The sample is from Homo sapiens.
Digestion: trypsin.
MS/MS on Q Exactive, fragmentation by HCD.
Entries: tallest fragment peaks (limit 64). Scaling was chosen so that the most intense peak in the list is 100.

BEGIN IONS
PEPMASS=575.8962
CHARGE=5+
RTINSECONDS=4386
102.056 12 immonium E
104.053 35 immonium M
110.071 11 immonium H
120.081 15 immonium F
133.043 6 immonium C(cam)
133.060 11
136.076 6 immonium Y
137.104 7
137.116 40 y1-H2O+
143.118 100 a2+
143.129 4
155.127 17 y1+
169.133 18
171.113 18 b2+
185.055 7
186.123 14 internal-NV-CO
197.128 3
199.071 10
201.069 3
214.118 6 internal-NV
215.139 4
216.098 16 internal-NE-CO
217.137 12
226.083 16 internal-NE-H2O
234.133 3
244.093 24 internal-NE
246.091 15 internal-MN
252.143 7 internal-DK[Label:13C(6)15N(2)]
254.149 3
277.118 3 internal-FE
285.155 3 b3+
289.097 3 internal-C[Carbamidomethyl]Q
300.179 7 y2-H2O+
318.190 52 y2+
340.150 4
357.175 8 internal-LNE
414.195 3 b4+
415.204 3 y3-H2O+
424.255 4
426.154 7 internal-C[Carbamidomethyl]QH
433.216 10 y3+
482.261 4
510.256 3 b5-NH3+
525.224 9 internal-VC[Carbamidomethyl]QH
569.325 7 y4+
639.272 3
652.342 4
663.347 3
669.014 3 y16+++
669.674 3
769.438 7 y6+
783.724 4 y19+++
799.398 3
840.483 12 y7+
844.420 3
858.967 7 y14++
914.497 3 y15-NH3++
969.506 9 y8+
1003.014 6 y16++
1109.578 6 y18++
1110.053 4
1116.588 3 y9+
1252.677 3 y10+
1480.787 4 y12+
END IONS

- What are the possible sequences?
  GLNELMNVC[Carbamidomethyl]QHVLDK[Label:13C(6)15N(2)]FEASIK[Label:13C(6)15N(2)]DYK[Label:13C(6)15N(2)]
P(correct): 99%